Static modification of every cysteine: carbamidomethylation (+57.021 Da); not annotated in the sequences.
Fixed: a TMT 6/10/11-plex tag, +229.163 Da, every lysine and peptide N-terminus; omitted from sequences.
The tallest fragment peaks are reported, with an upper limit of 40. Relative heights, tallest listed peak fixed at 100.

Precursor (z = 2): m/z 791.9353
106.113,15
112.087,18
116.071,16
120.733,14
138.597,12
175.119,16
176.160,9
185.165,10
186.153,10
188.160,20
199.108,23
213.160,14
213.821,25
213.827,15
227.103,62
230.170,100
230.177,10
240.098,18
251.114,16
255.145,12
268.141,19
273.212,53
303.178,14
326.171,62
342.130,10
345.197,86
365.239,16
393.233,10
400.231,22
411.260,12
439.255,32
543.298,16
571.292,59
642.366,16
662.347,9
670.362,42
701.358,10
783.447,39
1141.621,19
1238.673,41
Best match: DPEVLVATEQRP (prob. 99%)
Chemical formula: C66[13C]4H116N17[15N]O23 | Calculated monoisotopic mass: 1581.8565 Da | Cleavages seen: 8 of 11 | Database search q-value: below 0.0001 | From protein: Proteasome subunit alpha type-1 (Prosalpha6, P12881) | Organism: Drosophila melanogaster | Measured neutral mass: 1581.856 Da | Order not fixed by the main ion series: A7-E9, Q10-R11
Assignments: {"112.087": "Imm-R-NH3", "116.071": "y1", "230.170": "tag ion", "255.145": "y2-NH3", "326.171": "int. PEV", "345.197": "b1", "400.231": "y3", "439.255": "int. PEVL", "543.298": "a3", "571.292": "b3", "642.366": "a4", "670.362": "b4", "701.358": "y6", "783.447": "b5", "1141.621": "y10", "1238.673": "y11"}

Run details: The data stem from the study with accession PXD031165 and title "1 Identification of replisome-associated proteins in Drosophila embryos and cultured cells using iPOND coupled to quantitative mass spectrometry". The sample under study is from Drosophila melanogaster. Proteolysis was carried out with trypsin. The data were collected using HCD fragmentation.